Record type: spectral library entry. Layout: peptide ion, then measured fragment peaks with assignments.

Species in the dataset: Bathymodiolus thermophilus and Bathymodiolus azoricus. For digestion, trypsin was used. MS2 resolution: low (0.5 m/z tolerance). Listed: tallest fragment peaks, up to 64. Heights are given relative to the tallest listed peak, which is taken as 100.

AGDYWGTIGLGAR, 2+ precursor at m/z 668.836
244.16(8) [b3]
303.28(21) [y3]
304.40(4)
350.25(4)
362.42(4)
379.25(19) [a4]
380.30(3)
407.38(10) [b4]
408.26(2) [b4 M+1]
416.40(15) [y4]
417.38(2) [y4 M+1]
469.29(3)
473.39(67) [y5]
474.41(9) [y5 M+1]
538.29(2)
547.43(14) [y10++]
548.29(3)
553.93(10)
565.26(12) [a5]
566.25(6)
575.35(5) [b5-H2O]
586.42(22) [y6]
587.37(3) [y6 M+1]
593.26(54) [b5]
594.28(12) [b5 M+1]
596.15(4)
604.70(2)
637.78(4)
650.57(15)
651.47(5)
659.03(2)
660.10(51) [precursor-H2O++]
683.52(2)
687.55(17) [y7]
688.55(3) [y7 M+1]
726.48(8) [y8-H2O]
733.35(6) [b7-H2O]
734.49(2) [b7-H2O M+1]
744.51(100) [y8]
745.51(34) [y8 M+1]
751.47(6) [b7]
752.38(2) [b7 M+1]
828.56(2)
846.42(22) [b8-H2O]
847.49(11) [b8-H2O M+1]
864.41(18) [b8]
865.47(6) [b8 M+1]
903.50(5) [b9-H2O]
904.57(2) [b9-H2O M+1]
912.70(6)
921.48(6) [b9]
922.51(3) [b9 M+1]
930.58(57) [y9]
931.54(24) [y9 M+1]
998.50(2)
1007.61(2)
1016.55(8) [b10-H2O]
1017.52(4) [b10-H2O M+1]
1034.51(17) [b10]
1035.63(9) [b10 M+1]
1091.59(4) [b11]
1093.66(2) [y10]
1162.73(3) [b12]
1163.71(2) [b12 M+1]
How sure: very strong, 99%